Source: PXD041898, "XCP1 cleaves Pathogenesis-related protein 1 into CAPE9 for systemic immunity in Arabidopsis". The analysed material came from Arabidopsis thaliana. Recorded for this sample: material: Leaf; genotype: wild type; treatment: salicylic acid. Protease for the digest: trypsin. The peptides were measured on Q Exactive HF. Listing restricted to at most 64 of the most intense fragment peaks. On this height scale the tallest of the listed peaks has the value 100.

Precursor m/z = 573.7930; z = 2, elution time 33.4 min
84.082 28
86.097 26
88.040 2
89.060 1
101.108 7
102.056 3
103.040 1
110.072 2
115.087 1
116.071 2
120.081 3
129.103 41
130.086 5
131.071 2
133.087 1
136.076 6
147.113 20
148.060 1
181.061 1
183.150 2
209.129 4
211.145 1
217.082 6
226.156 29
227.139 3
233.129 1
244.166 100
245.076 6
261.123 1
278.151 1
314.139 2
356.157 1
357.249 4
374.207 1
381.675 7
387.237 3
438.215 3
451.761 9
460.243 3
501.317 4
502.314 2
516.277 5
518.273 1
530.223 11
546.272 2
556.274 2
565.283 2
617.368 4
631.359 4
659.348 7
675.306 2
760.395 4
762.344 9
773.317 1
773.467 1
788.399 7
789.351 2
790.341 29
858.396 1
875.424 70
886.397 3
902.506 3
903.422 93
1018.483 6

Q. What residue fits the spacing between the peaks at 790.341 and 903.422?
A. The observed gap, 113.081, agrees with the residue mass of leucine or isoleucine (L/I), 113.084.

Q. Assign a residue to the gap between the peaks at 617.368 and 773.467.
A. Gap: 156.099 | Match: arginine (R) | Residue mass: 156.101

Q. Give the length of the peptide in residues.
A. Residues: 9.

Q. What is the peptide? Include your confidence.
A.
#1 DEERPYLPK	99%

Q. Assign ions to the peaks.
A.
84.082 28 imm. K-NH3
86.097 26 imm. L/I
88.040 2 a1
89.060 1 ?
101.108 7 imm. K
102.056 3 imm. E
103.040 1 ?
110.072 2 ?
115.087 1 ?
116.071 2 ?
120.081 3 ?
129.103 41 y1-H2O
130.086 5 y1-NH3
131.071 2 ?
133.087 1 ?
136.076 6 imm. Y
147.113 20 y1
148.060 1 ?
181.061 1 ?
183.150 2 int LP-CO
209.129 4 ?
211.145 1 int LP
217.082 6 a2
226.156 29 y2-H2O
227.139 3 y2-NH3
233.129 1 int PY-CO
244.166 100 y2
245.076 6 b2
261.123 1 int PY
278.151 1 ?
314.139 2 b5++
356.157 1 ?
357.249 4 y3
374.207 1 int PYL
381.675 7 ?
387.237 3 y6++
438.215 3 ?
451.761 9 y7++
460.243 3 ?
501.317 4 ?
502.314 2 ?
516.277 5 y8++
518.273 1 ?
530.223 11 b4
546.272 2 int ERPY
556.274 2 ?
565.283 2 precursor-NH3++
617.368 4 y5
631.359 4 ?
659.348 7 ?
675.306 2 ?
760.395 4 ?
762.344 9 a6
773.317 1 b6-NH3
773.467 1 y6
788.399 7 ?
789.351 2 ?
790.341 29 b6
858.396 1 ?
875.424 70 a7
886.397 3 b7-NH3
902.506 3 y7
903.422 93 b7
1018.483 6 ?

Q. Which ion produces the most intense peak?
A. m/z 244.166 is identified as y2, representing the last 2 residues (PK), charge 1+.

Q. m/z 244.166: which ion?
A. mz=244.166; ion=y2; description=the last 2 residues (PK), charge 1+

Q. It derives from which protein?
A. Asparagine synthetase [glutamine-hydrolyzing] 1 (ASN1, P49078), residues 435 to 443; the same sequence is also encoded elsewhere (other genes: 5).

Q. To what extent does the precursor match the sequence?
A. m/z (calc) = 573.7931; error = -0.2 ppm.